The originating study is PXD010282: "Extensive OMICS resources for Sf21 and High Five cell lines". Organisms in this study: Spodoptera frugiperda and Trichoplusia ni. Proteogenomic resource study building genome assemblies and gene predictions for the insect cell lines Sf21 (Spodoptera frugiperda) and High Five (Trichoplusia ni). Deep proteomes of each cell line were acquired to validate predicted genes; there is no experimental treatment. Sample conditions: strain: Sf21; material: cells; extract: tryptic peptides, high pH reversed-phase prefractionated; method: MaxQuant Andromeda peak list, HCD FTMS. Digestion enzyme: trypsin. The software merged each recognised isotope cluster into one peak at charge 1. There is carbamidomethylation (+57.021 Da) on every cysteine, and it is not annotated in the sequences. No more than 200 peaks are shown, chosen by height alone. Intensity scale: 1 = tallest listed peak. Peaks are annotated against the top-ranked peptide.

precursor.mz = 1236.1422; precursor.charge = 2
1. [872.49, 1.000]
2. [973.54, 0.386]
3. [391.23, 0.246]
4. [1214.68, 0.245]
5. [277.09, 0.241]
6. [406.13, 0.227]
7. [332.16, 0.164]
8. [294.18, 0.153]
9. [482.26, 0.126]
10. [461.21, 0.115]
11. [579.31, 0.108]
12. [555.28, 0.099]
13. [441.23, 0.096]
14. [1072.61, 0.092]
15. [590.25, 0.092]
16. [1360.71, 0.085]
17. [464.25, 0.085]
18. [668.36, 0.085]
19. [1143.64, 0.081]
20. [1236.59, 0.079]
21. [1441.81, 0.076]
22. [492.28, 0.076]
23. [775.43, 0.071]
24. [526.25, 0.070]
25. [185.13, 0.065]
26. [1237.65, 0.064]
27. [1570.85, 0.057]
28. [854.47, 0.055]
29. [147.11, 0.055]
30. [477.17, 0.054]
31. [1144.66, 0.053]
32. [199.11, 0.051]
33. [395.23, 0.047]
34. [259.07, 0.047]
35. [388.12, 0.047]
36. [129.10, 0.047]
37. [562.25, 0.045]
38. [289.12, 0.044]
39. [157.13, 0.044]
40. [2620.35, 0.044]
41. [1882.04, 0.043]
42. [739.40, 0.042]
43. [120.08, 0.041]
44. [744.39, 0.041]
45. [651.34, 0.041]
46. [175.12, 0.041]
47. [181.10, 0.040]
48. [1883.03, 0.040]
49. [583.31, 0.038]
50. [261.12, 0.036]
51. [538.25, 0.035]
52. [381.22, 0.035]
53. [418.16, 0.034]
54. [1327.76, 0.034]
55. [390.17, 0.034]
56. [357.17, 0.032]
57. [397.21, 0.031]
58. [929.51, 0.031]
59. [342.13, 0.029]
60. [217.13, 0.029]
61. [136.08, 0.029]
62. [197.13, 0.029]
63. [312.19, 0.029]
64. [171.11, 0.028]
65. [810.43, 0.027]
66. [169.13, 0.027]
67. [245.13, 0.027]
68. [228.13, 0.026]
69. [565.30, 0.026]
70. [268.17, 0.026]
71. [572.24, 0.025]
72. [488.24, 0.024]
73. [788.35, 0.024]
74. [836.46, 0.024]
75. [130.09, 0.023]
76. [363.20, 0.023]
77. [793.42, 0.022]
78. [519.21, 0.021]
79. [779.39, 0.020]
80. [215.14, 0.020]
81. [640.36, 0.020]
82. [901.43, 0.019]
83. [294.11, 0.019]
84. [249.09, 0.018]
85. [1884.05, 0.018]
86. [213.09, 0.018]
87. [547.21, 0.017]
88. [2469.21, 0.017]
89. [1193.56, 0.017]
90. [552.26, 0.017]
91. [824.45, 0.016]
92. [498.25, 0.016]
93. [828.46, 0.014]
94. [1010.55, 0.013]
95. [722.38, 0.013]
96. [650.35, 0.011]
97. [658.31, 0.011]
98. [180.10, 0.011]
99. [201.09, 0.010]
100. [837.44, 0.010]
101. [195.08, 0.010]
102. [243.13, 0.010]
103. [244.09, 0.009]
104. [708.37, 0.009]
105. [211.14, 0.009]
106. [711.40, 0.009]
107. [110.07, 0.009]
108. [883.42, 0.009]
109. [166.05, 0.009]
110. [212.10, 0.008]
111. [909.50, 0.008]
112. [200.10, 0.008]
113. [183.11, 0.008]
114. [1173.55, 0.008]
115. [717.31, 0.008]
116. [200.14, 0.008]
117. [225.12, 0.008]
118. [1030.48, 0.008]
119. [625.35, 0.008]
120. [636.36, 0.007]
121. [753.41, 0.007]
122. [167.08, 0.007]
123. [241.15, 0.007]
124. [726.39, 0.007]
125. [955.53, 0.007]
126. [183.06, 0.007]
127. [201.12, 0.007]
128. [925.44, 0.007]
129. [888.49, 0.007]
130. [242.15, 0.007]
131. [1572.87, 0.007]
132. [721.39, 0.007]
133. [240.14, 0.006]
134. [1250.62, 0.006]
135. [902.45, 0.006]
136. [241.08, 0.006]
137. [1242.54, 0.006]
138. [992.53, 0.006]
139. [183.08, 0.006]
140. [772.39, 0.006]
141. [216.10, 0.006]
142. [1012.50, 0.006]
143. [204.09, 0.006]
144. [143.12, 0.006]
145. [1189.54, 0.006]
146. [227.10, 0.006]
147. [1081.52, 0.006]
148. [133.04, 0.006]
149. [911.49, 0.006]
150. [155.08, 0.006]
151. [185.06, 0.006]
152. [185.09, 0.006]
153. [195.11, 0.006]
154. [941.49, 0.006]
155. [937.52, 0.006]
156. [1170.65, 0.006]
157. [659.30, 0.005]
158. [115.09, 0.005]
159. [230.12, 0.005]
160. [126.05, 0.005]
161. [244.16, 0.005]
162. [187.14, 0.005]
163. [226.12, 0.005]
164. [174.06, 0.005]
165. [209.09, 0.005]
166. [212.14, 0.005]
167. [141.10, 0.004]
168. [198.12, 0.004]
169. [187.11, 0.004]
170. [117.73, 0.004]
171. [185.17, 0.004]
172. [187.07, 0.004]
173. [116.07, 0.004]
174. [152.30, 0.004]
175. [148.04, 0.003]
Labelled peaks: y1 (147.11); y2 (294.18); y3 (391.23); y4 (492.28); y5 (579.31); y7 (775.43); y8 (872.49); y9 (973.54); y10 (1072.61); y11 (1143.64); y12 (1214.68); y13 (1327.76); y14 (1441.81); y15 (1570.85); y18 (1882.04); b2 (185.13); b3 (332.16); b4 (461.21); b5 (590.25); b7 (788.35); b8 (901.43); b9 (1030.48); y1-18 (129.10); y1-17 (130.09); y8-18 (854.47); y9-18 (955.53); b3-64 (268.17); b4-64 (397.21); b5-64 (526.25); b5-18 (572.24); b8-18 (883.42); a2 (157.13); a5 (562.25); internal-AV-28 (143.12); internal-PV-28 (169.13); internal-AV (171.11); internal-PT-18 (181.10); internal-VT-18 (183.11); internal-VS (187.11); internal-TL-28 (187.14); internal-PP (195.11); internal-PV (197.13); internal-PT (199.11); internal-NI-28 (200.14); internal-VT (201.12); internal-EP-18 (209.09); internal-TL (215.14); internal-EN-28 (216.10); internal-PF-28 (217.13); internal-LE-18 (225.12); internal-EP (227.10); internal-NI (228.13); internal-AAV (242.15); internal-LE (243.13); internal-EN (244.09); internal-PF (245.13); internal-M[Oxidation]E-28 (249.09); internal-IM[Oxidation] (261.12); internal-M[Oxidation]E (277.09); internal-PTL (312.19); internal-LEN (357.17); internal-PPVS (381.22); internal-M[Oxidation]EE-18 (388.12); internal-VTPP (395.23); internal-M[Oxidation]EE (406.13); internal-EPTL (441.23); internal-PPVST (482.26); internal-IM[Oxidation]EE (519.21); internal-PTLEN (555.28); internal-PTLENI (668.36); immonium F (120.08); y18 13C (1883.03); y18 13C2 (1884.05)
Sequences that fit:
* AIM[Oxidation]EEPTLENIAAVTPPVSTPFK: very high
Mods: oxidation on M3 | Chemical formula: C111H179N25O36S | Calculated mass: 2470.2665 Da | Precursor error: +1.3 ppm | Intensity explained: 75% | Organism: Spodoptera frugiperda | Neutral mass: 2470.270 Da | Residues the ladder does not order: A1-I2, P6-T7, P17-V18